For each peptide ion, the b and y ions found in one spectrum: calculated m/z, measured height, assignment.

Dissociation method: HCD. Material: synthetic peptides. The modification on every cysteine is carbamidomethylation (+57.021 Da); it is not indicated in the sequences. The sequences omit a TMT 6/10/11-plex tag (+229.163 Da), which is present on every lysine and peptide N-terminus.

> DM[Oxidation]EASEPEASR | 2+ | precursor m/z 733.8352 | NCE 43
<peak mz="175.119" i="60"/> [y1]
<peak mz="262.151" i="10"/> [y2]
<peak mz="333.188" i="59"/> [y3]
<peak mz="345.197" i="63"/> [b1]
<peak mz="462.231" i="2"/> [y4]
<peak mz="492.233" i="3"/> [b2]
<peak mz="559.283" i="100"/> [y5]
<peak mz="621.275" i="5"/> [b3]
<peak mz="688.326" i="10"/> [y6]
<peak mz="692.312" i="6"/> [b4]
<peak mz="775.358" i="10"/> [y7]
<peak mz="779.344" i="4"/> [b5]
<peak mz="846.395" i="19"/> [y8]
<peak mz="908.387" i="7"/> [b6]
<peak mz="975.438" i="9"/> [y9]

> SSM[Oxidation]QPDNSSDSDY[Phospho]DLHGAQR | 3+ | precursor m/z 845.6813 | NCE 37
<peak mz="175.119" i="18"/> [y1]
<peak mz="284.651" i="44"/> [y5²⁺]
<peak mz="303.178" i="14"/> [y2]
<peak mz="317.202" i="9"/> [b1]
<peak mz="341.193" i="5"/> [y6²⁺]
<peak mz="374.215" i="13"/> [y3]
<peak mz="404.234" i="16"/> [b2]
<peak mz="431.236" i="100"/> [y4]
<peak mz="520.221" i="12"/> [y8²⁺]
<peak mz="551.270" i="34"/> [b3]
<peak mz="568.295" i="60"/> [y5]
<peak mz="577.735" i="6"/> [y9²⁺]
<peak mz="621.251" i="21"/> [y10²⁺]
<peak mz="678.764" i="10"/> [y11²⁺]
<peak mz="679.328" i="80"/> [b4]
<peak mz="681.379" i="33"/> [y6]
<peak mz="722.280" i="5"/> [y12²⁺]
<peak mz="765.796" i="6"/> [y13²⁺]
<peak mz="796.406" i="20"/> [y7]
<peak mz="891.408" i="20"/> [b6]
<peak mz="1039.436" i="23"/> [y8]
<peak mz="1154.463" i="12"/> [y9]
<peak mz="1241.495" i="24"/> [y10]
<peak mz="1356.522" i="12"/> [y11]
<peak mz="1443.554" i="7"/> [y12]
<peak mz="1530.586" i="6"/> [y13]

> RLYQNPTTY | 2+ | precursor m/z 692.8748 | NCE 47
<peak mz="182.081" i="69"/> [y1]
<peak mz="283.129" i="32"/> [y2]
<peak mz="386.271" i="70"/> [b1]
<peak mz="395.742" i="76"/> [b4²⁺]
<peak mz="452.764" i="100"/> [b5²⁺]
<peak mz="481.229" i="4"/> [y4]
<peak mz="499.355" i="18"/> [b2]
<peak mz="501.290" i="29"/> [b6²⁺]
<peak mz="662.419" i="60"/> [b3]
<peak mz="790.477" i="43"/> [b4]
<peak mz="904.520" i="73"/> [b5]

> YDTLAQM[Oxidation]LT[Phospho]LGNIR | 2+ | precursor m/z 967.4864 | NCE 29
<peak mz="175.119" i="39"/> [y1]
<peak mz="288.203" i="18"/> [y2]
<peak mz="393.234" i="29"/> [b1]
<peak mz="402.246" i="9"/> [y3]
<peak mz="459.267" i="52"/> [y4]
<peak mz="507.246" i="4"/> [y8²⁺]
<peak mz="508.260" i="85"/> [b2]
<peak mz="572.352" i="100"/> [y5]
<peak mz="609.308" i="25"/> [b3]
<peak mz="722.392" i="39"/> [b4]
<peak mz="793.429" i="34"/> [b5]
<peak mz="921.488" i="37"/> [b6]
<peak mz="1068.523" i="14"/> [b7]
<peak mz="1181.607" i="11"/> [b8]
<peak mz="1426.712" i="7"/> [y12]

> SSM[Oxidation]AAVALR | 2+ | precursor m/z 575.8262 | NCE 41
<peak mz="175.119" i="100"/> [y1]
<peak mz="288.203" i="8"/> [y2]
<peak mz="317.202" i="19"/> [b1]
<peak mz="359.240" i="9"/> [y3]
<peak mz="404.234" i="12"/> [b2]
<peak mz="458.309" i="6"/> [y4]
<peak mz="529.346" i="11"/> [y5]
<peak mz="551.270" i="6"/> [b3]
<peak mz="600.383" i="23"/> [y6]
<peak mz="622.307" i="16"/> [b4]
<peak mz="693.344" i="19"/> [b5]
<peak mz="792.412" i="8"/> [b6]
<peak mz="863.449" i="6"/> [b7]

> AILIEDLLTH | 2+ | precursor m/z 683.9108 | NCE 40
<peak mz="156.077" i="100"/> [y1]
<peak mz="257.124" i="34"/> [y2]
<peak mz="301.207" i="21"/> [b1]
<peak mz="370.208" i="2"/> [y3]
<peak mz="414.291" i="25"/> [b2]
<peak mz="527.375" i="31"/> [b3]
<peak mz="640.460" i="13"/> [b4]
<peak mz="769.502" i="6"/> [b5]
<peak mz="884.529" i="37"/> [b6]
<peak mz="997.613" i="7"/> [b7]
<peak mz="1110.697" i="1"/> [b8]

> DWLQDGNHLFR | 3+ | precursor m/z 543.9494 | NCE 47
<peak mz="175.119" i="27"/> [y1]
<peak mz="286.669" i="6"/> [y4²⁺]
<peak mz="322.187" i="22"/> [y2]
<peak mz="345.197" i="100"/> [b1]
<peak mz="435.271" i="20"/> [y3]
<peak mz="531.276" i="40"/> [b2]
<peak mz="572.330" i="5"/> [y4]
<peak mz="644.361" i="10"/> [b3]
<peak mz="686.373" i="1"/> [y5]
<peak mz="743.395" i="6"/> [y6]
<peak mz="772.419" i="2"/> [b4]
<peak mz="858.422" i="2"/> [y7]
<peak mz="887.446" i="2"/> [b5]

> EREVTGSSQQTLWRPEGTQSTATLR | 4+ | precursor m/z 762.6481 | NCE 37
<peak mz="175.119" i="77"/> [y1]
<peak mz="258.161" i="15"/> [b2²⁺]
<peak mz="322.682" i="23"/> [b3²⁺]
<peak mz="372.216" i="15"/> [b4²⁺]
<peak mz="451.251" i="8"/> [b6²⁺]
<peak mz="494.767" i="23"/> [b7²⁺]
<peak mz="538.283" i="23"/> [b8²⁺]
<peak mz="561.336" i="8"/> [y5]
<peak mz="580.799" i="15"/> [y11²⁺]
<peak mz="602.312" i="46"/> [b9²⁺]
<peak mz="630.001" i="31"/> [b14³⁺]
<peak mz="648.367" i="31"/> [y6]
<peak mz="658.849" i="15"/> [y12²⁺]
<peak mz="666.341" i="54"/> [b10²⁺]
<peak mz="705.366" i="15"/> [b16³⁺]
<peak mz="716.865" i="54"/> [b11²⁺]
<peak mz="751.889" i="100"/> [y13²⁺]
<peak mz="773.407" i="23"/> [b12²⁺]
<peak mz="800.742" i="15"/> [b19³⁺]
<peak mz="808.431" i="46"/> [y14²⁺]
<peak mz="829.752" i="8"/> [b20³⁺]
<peak mz="858.955" i="77"/> [y15²⁺]
<peak mz="863.435" i="15"/> [b21³⁺]
<peak mz="866.447" i="15"/> [b13²⁺]
<peak mz="877.474" i="8"/> [y8]
<peak mz="897.127" i="8"/> [y24³⁺]
<peak mz="901.494" i="8"/> [b6]
<peak mz="922.984" i="54"/> [y16²⁺]
<peak mz="934.495" i="46"/> [y9]
<peak mz="944.497" i="15"/> [b14²⁺]
<peak mz="958.491" i="15"/> [b24³⁺]
<peak mz="987.014" i="23"/> [y17²⁺]
<peak mz="1030.530" i="23"/> [y18²⁺]
<peak mz="1063.538" i="15"/> [y10]
<peak mz="1074.046" i="8"/> [y19²⁺]
<peak mz="1075.558" i="8"/> [b8]
<peak mz="1102.556" i="23"/> [y20²⁺]
<peak mz="1153.080" i="15"/> [y21²⁺]
<peak mz="1160.591" i="92"/> [y11]
<peak mz="1200.609" i="8"/> [b19²⁺]
<peak mz="1202.614" i="8"/> [y22²⁺]
<peak mz="1203.617" i="15"/> [b9]

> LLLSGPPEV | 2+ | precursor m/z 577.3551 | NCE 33
<peak mz="118.086" i="2"/> [y1]
<peak mz="343.254" i="5"/> [b1]
<peak mz="344.182" i="11"/> [y3]
<peak mz="441.234" i="22"/> [y4]
<peak mz="456.338" i="11"/> [b2]
<peak mz="498.256" i="3"/> [y5]
<peak mz="569.422" i="12"/> [b3]
<peak mz="656.454" i="16"/> [b4]
<peak mz="713.476" i="100"/> [b5]
<peak mz="810.529" i="5"/> [b6]
<peak mz="1036.624" i="5"/> [b8]

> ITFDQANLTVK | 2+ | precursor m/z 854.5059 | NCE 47
<peak mz="343.254" i="100"/> [b1]
<peak mz="376.276" i="73"/> [y1]
<peak mz="444.302" i="52"/> [b2]
<peak mz="475.344" i="25"/> [y2]
<peak mz="576.392" i="16"/> [y3]
<peak mz="591.370" i="14"/> [b3]
<peak mz="689.476" i="4"/> [y4]
<peak mz="706.397" i="63"/> [b4]
<peak mz="803.519" i="3"/> [y5]
<peak mz="834.456" i="21"/> [b5]
<peak mz="874.556" i="1"/> [y6]
<peak mz="905.493" i="9"/> [b6]
<peak mz="1019.536" i="9"/> [b7]
<peak mz="1132.620" i="1"/> [b8]

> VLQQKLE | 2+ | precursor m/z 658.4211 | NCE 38
<peak mz="329.239" i="100"/> [b1]
<peak mz="442.323" i="44"/> [b2]
<peak mz="528.352" i="83"/> [b5²⁺]
<peak mz="570.381" i="42"/> [b3]
<peak mz="584.895" i="54"/> [b6²⁺]
<peak mz="618.402" i="32"/> [y3]
<peak mz="698.440" i="17"/> [b4]
<peak mz="746.461" i="38"/> [y4]
<peak mz="874.520" i="35"/> [y5]
<peak mz="987.604" i="78"/> [y6]

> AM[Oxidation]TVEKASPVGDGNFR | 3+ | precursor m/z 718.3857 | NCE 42
<peak mz="175.119" i="27"/> [y1]
<peak mz="301.207" i="24"/> [b1]
<peak mz="322.187" i="6"/> [y2]
<peak mz="448.243" i="2"/> [b2]
<peak mz="493.252" i="100"/> [y4]
<peak mz="549.290" i="1"/> [b3]
<peak mz="567.833" i="3"/> [b6²⁺]
<peak mz="603.352" i="2"/> [b7²⁺]
<peak mz="608.279" i="3"/> [y5]
<peak mz="646.868" i="3"/> [b8²⁺]
<peak mz="665.300" i="8"/> [y6]
<peak mz="688.878" i="7"/> [y11²⁺]
<peak mz="753.399" i="3"/> [y12²⁺]
<peak mz="764.369" i="2"/> [y7]
<peak mz="802.933" i="22"/> [y13²⁺]
<peak mz="853.457" i="4"/> [y14²⁺]
<peak mz="861.421" i="18"/> [y8]
<peak mz="948.453" i="11"/> [y9]
<peak mz="1019.490" i="7"/> [y10]